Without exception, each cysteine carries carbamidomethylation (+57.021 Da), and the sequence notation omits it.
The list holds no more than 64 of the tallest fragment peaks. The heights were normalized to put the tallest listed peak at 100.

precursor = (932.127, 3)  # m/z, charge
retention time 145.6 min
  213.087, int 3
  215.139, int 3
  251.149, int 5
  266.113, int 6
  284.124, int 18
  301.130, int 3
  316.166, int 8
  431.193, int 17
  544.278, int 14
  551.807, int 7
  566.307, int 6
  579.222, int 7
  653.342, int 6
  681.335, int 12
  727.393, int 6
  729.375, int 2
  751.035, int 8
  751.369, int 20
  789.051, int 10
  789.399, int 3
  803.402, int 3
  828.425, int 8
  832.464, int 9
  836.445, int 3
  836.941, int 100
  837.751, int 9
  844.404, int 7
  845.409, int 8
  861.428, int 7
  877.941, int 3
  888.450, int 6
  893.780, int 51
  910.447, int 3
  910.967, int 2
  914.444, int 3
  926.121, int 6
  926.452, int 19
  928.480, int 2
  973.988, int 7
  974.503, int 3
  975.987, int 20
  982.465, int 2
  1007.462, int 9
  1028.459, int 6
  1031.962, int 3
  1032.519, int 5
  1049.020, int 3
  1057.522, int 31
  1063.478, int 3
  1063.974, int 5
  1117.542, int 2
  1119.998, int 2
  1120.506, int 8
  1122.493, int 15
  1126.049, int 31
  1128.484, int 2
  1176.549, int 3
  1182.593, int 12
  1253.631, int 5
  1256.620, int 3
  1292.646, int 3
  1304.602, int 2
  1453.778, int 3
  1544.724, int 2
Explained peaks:
- 836.941: y15^2+
- 893.780: y23^3+
- 1126.049: y19^2+
- 1057.522: y18^2+
- 975.987: y17^2+
- 926.452: precursor-NH3^3+
- 284.124: b3
- 431.193: b4
- 1122.493: b9
- 544.278: b5
- 681.335: b6
- 1182.593: y20^2+
- 837.751: y21^3+
- 1007.462: b8
- 832.464: y8
- 316.166: PAF internal
- 828.425: y15-NH3^2+
- 845.409: b7 13C
- 861.428: y22^3+
- 844.404: b7
- 551.807: y10^2+
- 579.222: HYYD internal
- 653.342: a6
- 926.121: precursor-H2O^3+
- 566.307: PAFLH internal
- 266.113: b3-H2O
- 251.149: LH internal
- 213.087: b2
- 301.130: HY internal
- 729.375: PAFLHY internal
- 1117.542: y19-NH3^2+
Plausible peptides:
* DPAFLHYYDPSKEENRPVGGFSLR 90%
Modified residues: none
Calculated monoisotopic mass: 2793.3511 Da
Intensity explained: 76%
Cleavages seen: 11 of 23
Protein match: Pleckstrin-2 (PLEK2, Q9NYT0)
Organism: Homo sapiens
Neutral mass: 2793.359 Da
Residues the ladder does not order: P10-E14, N15-R16, P17-R24

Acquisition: Organism of origin: Homo sapiens. Protein digestion was performed with trypsin. Which fragmentation method? HCD.